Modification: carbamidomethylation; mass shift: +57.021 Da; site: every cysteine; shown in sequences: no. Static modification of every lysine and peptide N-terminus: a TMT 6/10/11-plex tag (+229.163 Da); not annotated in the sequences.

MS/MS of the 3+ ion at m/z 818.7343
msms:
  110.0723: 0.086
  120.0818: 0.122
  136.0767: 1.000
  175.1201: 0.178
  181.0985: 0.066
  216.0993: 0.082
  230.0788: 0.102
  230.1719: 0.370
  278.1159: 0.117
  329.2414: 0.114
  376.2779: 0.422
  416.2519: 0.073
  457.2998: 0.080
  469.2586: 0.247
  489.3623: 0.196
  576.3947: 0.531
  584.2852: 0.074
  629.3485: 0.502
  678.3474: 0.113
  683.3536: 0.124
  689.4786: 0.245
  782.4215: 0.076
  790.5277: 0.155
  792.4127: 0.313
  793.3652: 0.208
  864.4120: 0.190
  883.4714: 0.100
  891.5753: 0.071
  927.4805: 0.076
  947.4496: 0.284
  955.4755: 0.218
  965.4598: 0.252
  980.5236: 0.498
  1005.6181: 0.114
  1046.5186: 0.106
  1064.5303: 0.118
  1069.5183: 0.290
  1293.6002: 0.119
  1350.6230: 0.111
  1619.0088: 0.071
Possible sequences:
* VQGDYYNYNQPTVVDFFR [99%]
Modified residues: only the fixed ones; Elemental formula: C111[13C]4H161N26[15N]O33; Precursor error: -1.8 ppm; Backbone bonds with an ion: 13 of 17; Source protein: Copper resistance protein A, multi-copper oxidase (copA, Q0JZ57); Protein positions: 215-232; Species: Cupriavidus necator; Measured neutral mass: 2453.181 Da
What each peak is:
  175.1201 y1
  469.2586 y3
  584.2852 y4
  683.3536 y5
  782.4215 y6
  883.4714 y7
  980.5236 y8
  329.2414 b1
  457.2998 b2
  629.3485 b4
  792.4127 b5
  955.4755 b6
  1069.5183 b7
  927.4805 a6
  278.1159 internal YN
  120.0818 imm. F
  136.0767 imm. Y
  230.1719 tag ion

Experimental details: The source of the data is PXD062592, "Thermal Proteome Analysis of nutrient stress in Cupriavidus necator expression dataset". Organism of origin: Cupriavidus necator H16. Recorded for this sample: strain: H16; material: cells. The proteins were cleaved with trypsin. Measured on Q Exactive. The software merged each recognised isotope cluster into one peak at charge 1.